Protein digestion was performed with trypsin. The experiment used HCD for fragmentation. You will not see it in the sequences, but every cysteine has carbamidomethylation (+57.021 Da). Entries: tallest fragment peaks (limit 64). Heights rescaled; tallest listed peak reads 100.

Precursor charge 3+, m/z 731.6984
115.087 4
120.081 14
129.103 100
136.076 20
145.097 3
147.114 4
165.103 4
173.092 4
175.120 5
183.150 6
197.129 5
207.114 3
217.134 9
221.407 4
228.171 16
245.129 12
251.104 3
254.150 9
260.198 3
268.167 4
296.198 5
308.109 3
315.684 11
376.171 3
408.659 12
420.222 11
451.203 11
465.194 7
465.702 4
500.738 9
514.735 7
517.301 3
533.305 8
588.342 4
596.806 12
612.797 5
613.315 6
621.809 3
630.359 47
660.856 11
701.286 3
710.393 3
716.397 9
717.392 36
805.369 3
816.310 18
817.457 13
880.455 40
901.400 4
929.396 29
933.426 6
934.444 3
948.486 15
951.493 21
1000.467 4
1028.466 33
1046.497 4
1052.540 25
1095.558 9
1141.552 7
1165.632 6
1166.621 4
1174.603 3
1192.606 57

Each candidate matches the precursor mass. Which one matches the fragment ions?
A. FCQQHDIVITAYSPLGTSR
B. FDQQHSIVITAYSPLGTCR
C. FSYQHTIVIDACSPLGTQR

The answer is A. Matched b and y ions by option: 19 for A, 1 for B and 1 for C.

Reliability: confident, 99%
Ions assigned:
imm F: 120.081
imm Y: 136.076
int TA-CO: 145.097
int TA: 173.092
y1: 175.120
int YS: 251.104
int PLG: 268.167
b2: 308.109
y6++: 315.684
b6++: 408.659
y4: 420.222
b8++: 514.735
y5: 533.305
b10-H2O++: 612.797
b10++: 621.809
y6: 630.359
b5: 701.286
y7: 717.392
b6: 816.310
y8: 880.455
a7: 901.400
b7: 929.396
y9: 951.493
a8: 1000.467
b8: 1028.466
y10: 1052.540
b9: 1141.552
y11: 1165.632